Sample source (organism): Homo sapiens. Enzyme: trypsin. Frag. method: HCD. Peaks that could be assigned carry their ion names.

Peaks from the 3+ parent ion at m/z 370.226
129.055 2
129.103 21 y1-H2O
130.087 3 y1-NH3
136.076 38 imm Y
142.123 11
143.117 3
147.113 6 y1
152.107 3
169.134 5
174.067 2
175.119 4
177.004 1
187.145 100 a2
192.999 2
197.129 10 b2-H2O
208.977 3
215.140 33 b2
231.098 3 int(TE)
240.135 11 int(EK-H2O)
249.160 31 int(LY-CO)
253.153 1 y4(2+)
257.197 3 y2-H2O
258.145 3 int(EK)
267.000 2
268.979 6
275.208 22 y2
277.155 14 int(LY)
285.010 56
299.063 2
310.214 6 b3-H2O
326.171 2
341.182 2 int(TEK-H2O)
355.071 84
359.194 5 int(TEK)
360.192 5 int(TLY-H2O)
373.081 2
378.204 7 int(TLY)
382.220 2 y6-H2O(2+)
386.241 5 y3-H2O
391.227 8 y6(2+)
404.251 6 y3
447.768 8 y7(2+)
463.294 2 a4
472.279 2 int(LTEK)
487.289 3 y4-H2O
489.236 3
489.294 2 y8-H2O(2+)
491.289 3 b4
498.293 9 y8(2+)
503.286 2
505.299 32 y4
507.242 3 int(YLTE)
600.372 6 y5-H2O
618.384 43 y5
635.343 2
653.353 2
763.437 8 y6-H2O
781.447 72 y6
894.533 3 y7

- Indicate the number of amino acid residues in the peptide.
  9 residues long.

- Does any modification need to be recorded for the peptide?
  No modifications to list.

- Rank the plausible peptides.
  1. ITLYLTEKK: almost certain, 99%